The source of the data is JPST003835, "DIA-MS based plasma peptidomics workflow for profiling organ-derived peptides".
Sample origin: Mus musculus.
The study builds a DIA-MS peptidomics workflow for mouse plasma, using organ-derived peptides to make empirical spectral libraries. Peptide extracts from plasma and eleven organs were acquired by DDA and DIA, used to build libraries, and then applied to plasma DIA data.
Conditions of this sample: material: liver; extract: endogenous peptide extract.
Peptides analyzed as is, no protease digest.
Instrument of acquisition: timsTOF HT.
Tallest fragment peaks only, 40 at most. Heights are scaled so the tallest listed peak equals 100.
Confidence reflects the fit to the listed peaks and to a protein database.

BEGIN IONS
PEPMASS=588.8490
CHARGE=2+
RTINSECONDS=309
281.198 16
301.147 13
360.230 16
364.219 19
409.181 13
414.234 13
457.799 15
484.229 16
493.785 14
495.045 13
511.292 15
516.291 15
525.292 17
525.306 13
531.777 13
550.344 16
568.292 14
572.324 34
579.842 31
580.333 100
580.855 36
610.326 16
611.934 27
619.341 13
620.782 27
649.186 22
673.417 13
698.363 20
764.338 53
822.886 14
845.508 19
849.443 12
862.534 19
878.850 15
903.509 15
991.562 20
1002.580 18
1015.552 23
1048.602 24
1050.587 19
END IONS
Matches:
1. KGENAKKFVR 99%
Modified residues: none
Chemical formula: C52H89N17O14
Precursor mass error: +5.1 ppm
Bond coverage: 5 of 9
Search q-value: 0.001
Source protein: Microsomal glutathione S-transferase 1 (Mgst1, Q91VS7)
Location: 55-64
Species: Mus musculus
Order not shown by the fragments: N4-F8
Interpreted peaks: 862.534 -> y7 | 991.562 -> y8 +E | 1048.602 -> y9 +G | 903.509 -> b8 | 1002.580 -> b9 +V | 845.508 -> y7-NH3 | 516.291 -> y9-NH3 2+ | 610.326 -> b6-H2O | 579.842 -> precursor-H2O 2+ | 580.333 -> precursor-NH3 2+